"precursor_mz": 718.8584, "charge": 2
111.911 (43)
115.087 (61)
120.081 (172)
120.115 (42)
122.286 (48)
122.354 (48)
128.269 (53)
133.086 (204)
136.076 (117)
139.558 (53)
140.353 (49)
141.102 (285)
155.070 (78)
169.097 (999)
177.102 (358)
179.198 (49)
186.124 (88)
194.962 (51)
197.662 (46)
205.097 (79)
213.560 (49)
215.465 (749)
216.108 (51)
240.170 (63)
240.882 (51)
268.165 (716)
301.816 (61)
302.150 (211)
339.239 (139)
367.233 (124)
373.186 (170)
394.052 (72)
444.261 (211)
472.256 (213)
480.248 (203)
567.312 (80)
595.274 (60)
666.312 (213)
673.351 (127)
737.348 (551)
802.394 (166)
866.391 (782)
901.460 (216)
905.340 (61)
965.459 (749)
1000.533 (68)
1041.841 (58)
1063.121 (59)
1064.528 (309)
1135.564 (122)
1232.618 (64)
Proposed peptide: GFPAVVEAADSM[+15.9949]VK (0.99)
Modifications: oxidation on M12
Elemental formula: C63H101N15O21S
Precursor error: +0.4 ppm
Share of listed intensity explained: 75%
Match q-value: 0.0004
Neutral mass: 1435.702 Da
Order taken from the database: G1-F2, S11-K14
Ion assignments:
ion	m/z
F immonium	120.081
int(PA-CO)	141.102
int(PA)	169.097
a2	177.102
b2	205.097
int(PAV)	268.165
b3	302.150
int(PAVV)	367.233
b4	373.186
a5	444.261
b5	472.256
y4	480.248
int(PAVVEA)	567.312
y5	595.274
y6	666.312
y7-CH4SO	673.351
y7	737.348
y8-CH4SO	802.394
y8	866.391
y9-CH4SO	901.460
y9	965.459
y10-CH4SO	1000.533
y10	1064.528
y11	1135.564
y12	1232.618

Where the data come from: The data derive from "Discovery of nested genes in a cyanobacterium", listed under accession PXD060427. The analysed material came from Synechocystis sp. PCC 6803. High-density culture, rhamnose induction 24 h, bead lysis, DDM solubilisation, anti-FLAG M2 co-IP, FLAG peptide elution; Lys-C/trypsin digestion, StageTip cleanup; EASY-nLC 1200 C18 36 min gradient, Q Exactive HF DDA top7 HCD. Sample details: strain: PCC 6803 wild type; material: cells; genotype: wild type carrying rhamnose-inducible FLAG-tagged protein plasmid; medium: CD medium, high-density cultivation; time: 24 h after rhamnose induction; extract: anti-FLAG co-immunoprecipitation eluate. Proteolytic enzyme: trypsin. Source instrument: Q Exactive HF. Peaks come from MaxQuant's processed lists, in which most multiply charged fragments are given as 1+.